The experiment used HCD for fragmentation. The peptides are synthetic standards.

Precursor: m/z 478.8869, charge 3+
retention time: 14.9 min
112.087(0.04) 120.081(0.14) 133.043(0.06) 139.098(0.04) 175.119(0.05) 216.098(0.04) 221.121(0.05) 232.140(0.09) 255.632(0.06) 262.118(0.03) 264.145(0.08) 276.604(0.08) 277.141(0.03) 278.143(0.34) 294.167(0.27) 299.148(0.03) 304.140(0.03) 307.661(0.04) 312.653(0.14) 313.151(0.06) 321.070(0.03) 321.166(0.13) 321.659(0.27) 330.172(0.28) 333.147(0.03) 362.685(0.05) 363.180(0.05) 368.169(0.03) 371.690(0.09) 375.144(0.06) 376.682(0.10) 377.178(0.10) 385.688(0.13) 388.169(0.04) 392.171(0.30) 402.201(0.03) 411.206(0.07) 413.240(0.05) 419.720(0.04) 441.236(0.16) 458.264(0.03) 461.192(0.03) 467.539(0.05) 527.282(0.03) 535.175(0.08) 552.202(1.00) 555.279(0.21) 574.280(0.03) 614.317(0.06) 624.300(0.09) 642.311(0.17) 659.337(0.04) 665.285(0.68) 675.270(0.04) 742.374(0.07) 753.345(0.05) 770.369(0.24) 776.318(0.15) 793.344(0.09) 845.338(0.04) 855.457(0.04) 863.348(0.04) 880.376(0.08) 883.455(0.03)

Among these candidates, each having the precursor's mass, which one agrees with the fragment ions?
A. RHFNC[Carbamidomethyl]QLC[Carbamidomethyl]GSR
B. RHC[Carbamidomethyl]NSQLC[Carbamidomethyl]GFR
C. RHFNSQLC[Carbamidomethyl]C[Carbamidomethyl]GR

Choice C (RHFNSQLC[Carbamidomethyl]C[Carbamidomethyl]GR).

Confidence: secure, 99%
Ions assigned: 175.119 [y1] | 232.140 [y2] | 392.171 [y3] | 552.202 [y4] | 276.604 [y4^2] | 665.285 [y5] | 333.147 [y5^2] | 793.344 [y6] | 880.376 [y7] | 294.167 [b2] | 441.236 [b3] | 221.121 [b3^2] | 555.279 [b4] | 278.143 [b4^2] | 642.311 [b5] | 321.659 [b5^2] | 770.369 [b6] | 385.688 [b6^2] | 883.455 [b7] | 375.144 [y3-NH3] | 535.175 [y4-NH3] | 776.318 [y6-NH3] | 863.348 [y7-NH3] | 277.141 [b2-NH3] | 624.300 [b5-H2O] | 312.653 [b5-H2O^2] | 753.345 [b6-NH3] | 376.682 [b6-H2O^2] | 377.178 [b6-NH3^2] | 413.240 [a3] | 527.282 [a4] | 614.317 [a5] | 742.374 [a6] | 855.457 [a7] | 216.098 [internal-SQ] | 262.118 [internal-FN] | 321.070 [internal-C[Carbamidomethyl]C[Carbamidomethyl]] | 112.087 [imm R-NH3] | 120.081 [imm F] | 133.043 [imm C(cam)]